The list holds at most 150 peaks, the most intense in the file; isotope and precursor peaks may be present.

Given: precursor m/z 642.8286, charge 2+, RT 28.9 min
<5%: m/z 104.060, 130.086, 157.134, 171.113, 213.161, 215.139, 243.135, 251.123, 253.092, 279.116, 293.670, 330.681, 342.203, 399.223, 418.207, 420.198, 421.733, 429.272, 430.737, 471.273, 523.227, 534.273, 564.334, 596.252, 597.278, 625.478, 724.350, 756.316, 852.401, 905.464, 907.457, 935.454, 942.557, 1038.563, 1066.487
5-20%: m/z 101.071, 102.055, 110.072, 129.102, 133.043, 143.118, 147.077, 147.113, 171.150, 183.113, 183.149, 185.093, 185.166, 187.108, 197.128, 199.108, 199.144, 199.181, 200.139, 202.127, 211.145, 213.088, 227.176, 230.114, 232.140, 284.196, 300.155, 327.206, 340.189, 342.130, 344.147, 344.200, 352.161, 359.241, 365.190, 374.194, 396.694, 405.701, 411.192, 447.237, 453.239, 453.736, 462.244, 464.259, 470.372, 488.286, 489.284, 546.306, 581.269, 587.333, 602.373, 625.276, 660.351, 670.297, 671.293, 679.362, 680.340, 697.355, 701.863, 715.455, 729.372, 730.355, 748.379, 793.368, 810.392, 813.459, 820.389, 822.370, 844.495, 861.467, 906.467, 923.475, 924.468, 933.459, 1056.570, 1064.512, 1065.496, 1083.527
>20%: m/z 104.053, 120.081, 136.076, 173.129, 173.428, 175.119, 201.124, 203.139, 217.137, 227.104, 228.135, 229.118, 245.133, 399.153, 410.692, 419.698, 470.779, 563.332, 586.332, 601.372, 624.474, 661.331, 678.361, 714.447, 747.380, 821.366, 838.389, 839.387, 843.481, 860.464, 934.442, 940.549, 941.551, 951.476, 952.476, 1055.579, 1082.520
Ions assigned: 203.139 = y(2) | 228.135 = b(2) | 327.206 = b(3) | 464.259 = b(4) | 563.332 = b(5) | 678.361 = b(6) | 838.389 = b(7) | 419.698 = b(7)++ | 951.476 = b(8) | 1082.520 = b(9) | 447.237 = b(4)-NH3 | 546.306 = b(5)-NH3 | 660.351 = b(6)-H2O | 661.331 = b(6)-NH3 | 330.681 = b(6)-H2O++ | 820.389 = b(7)-H2O | 821.366 = b(7)-NH3 | 410.692 = b(7)-H2O++ | 933.459 = b(8)-H2O | 934.442 = b(8)-NH3 | 1064.512 = b(9)-H2O | 1065.496 = b(9)-NH3 | 101.071 = a(1) | 200.139 = a(2) | 810.392 = a(7) | 923.475 = a(8) | 352.161 = int HVD | 104.053 = imm. M | 110.072 = imm. H | 133.043 = imm. C(cam) | 411.192 = b(7)-H2O++ 13C | 420.198 = b(7)++ 13C | 564.334 = b(5) 13C | 679.362 = b(6) 13C | 822.370 = b(7)-NH3 13C | 839.387 = b(7) 13C | 952.476 = b(8) 13C | 1083.527 = b(9) 13C
Possible peptides:
1) QVVHVDC(cam)IMLA 99%
Chemical formula: C55H93N15O16S2
Calculated mass: 1283.6366 Da
Precursor error: +4.7 ppm
Share of listed intensity explained: 36%
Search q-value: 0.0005
Order not fixed by the main ion series: Q1-V2, L10-A11

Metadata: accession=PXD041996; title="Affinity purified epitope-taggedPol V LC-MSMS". The material is from Arabidopsis thaliana. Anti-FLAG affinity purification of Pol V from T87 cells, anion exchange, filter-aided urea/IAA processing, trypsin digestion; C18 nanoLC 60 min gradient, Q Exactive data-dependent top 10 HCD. Conditions of this sample: strain: T87 cell line; material: cultured cells; genotype: stably expressing 3xFLAG-10xHis-NRPE1 and GFP; extract: anti-FLAG affinity purified Pol V complex; medium: JPL3 medium. enzyme=trypsin. The instrument was Q Exactive, and the fragmentation method was HCD.